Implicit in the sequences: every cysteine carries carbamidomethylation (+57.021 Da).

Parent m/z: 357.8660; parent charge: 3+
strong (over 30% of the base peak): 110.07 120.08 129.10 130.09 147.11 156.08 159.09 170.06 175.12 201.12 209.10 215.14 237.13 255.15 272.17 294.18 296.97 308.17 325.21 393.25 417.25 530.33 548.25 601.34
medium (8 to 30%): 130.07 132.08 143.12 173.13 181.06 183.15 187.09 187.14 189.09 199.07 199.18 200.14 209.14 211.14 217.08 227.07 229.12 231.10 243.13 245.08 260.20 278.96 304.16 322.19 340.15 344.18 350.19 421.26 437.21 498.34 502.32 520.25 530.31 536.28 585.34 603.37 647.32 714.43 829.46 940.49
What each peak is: 147.11 y1, 294.18 y2, 393.25 y3, 530.31 y4, 601.34 y5, 714.43 y6, 829.46 y7, 243.13 b2, 129.10 y1-H2O, 130.09 y1-NH3, 940.49 y8-H2O, 340.15 b3-H2O, 215.14 a2, 308.17 AHV internal, 322.19 LAH internal, 421.26 LAHV internal, 437.21 DLAH internal, 110.07 imm(H), 120.08 imm(F)
Ranking:
* IEDLAHVFK, 0.99
Modifications: none; Chemical formula: C50H78N12O14; Error: +0.1 ppm; Cleavages seen: 7 of 8; Precursor neutral mass: 1070.576 Da

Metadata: Species in the dataset: Spodoptera frugiperda and Trichoplusia ni. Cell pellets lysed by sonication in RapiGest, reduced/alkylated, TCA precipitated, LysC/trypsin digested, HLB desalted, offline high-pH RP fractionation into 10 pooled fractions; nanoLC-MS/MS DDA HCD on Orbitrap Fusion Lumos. Experimental condition: strain: Sf21; material: cells; extract: tryptic peptides, high pH reversed-phase prefractionated; method: MaxQuant Andromeda peak list, HCD FTMS. Digestion protease: trypsin. Note that fragments of known charge are reported as if singly charged.